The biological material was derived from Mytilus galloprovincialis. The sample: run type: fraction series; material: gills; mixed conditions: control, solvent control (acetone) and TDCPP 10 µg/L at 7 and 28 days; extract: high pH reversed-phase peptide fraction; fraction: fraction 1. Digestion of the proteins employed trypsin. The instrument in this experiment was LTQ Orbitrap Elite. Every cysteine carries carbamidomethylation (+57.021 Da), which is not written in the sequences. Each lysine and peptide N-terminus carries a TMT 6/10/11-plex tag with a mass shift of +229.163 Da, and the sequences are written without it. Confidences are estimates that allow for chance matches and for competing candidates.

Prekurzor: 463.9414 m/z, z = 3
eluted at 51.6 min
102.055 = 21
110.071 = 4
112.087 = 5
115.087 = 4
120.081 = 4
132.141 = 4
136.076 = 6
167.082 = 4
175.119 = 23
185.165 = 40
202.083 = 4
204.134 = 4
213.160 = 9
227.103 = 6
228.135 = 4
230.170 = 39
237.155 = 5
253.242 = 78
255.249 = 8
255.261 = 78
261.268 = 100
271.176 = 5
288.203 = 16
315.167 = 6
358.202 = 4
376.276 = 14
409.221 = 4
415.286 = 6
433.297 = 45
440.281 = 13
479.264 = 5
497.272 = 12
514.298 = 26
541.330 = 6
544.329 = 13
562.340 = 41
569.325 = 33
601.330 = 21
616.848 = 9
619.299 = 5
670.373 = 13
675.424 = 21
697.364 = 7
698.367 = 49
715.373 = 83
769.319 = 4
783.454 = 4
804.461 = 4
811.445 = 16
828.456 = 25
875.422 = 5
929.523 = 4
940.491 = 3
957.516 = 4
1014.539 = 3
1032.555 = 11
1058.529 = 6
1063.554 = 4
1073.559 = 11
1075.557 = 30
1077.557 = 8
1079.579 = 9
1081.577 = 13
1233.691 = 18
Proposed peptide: AREELEGK
Probability correct: 99%
Alternative assignments: n/a
Modified residues: only the fixed ones
Elemental formula: C54[13C]8H106N14[15N]2O19
Precursor mass error: -0.4 ppm
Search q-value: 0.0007
Protein match: Rootletin (MGAL_10B030738, A0A8B6DTX0)
Location: 305-312
Organism: Mytilus galloprovincialis
Measured neutral mass: 1388.802 Da
Matched peaks:
102.055 = 21 Imm-E
110.071 = 4 ?
112.087 = 5 Imm-R-NH3
115.087 = 4 ?
120.081 = 4 ?
132.141 = 4 ?
136.076 = 6 ?
167.082 = 4 ?
175.119 = 23 ?
185.165 = 40 ?
202.083 = 4 ?
204.134 = 4 ?
213.160 = 9 ?
227.103 = 6 ?
228.135 = 4 ?
230.170 = 39 intact tag
237.155 = 5 ?
253.242 = 78 ?
255.249 = 8 ?
255.261 = 78 ?
261.268 = 100 ?
271.176 = 5 ?
288.203 = 16 ?
315.167 = 6 ?
358.202 = 4 b4++
376.276 = 14 y1
409.221 = 4 ?
415.286 = 6 y2-H2O
433.297 = 45 y2
440.281 = 13 b2-NH3
479.264 = 5 b6++
497.272 = 12 ?
514.298 = 26 ?
541.330 = 6 ?
544.329 = 13 y3-H2O
562.340 = 41 y3
569.325 = 33 b3-NH3
601.330 = 21 ?
616.848 = 9 ?
619.299 = 5 ?
670.373 = 13 ?
675.424 = 21 y4
697.364 = 7 ?
698.367 = 49 b4-NH3
715.373 = 83 ?
769.319 = 4 ?
783.454 = 4 ?
804.461 = 4 y5
811.445 = 16 b5-NH3
828.456 = 25 ?
875.422 = 5 ?
929.523 = 4 a6
940.491 = 3 b6-NH3
957.516 = 4 b6
1014.539 = 3 b7
1032.555 = 11 ?
1058.529 = 6 ?
1063.554 = 4 ?
1073.559 = 11 ?
1075.557 = 30 ?
1077.557 = 8 ?
1079.579 = 9 ?
1081.577 = 13 ?
1233.691 = 18 ?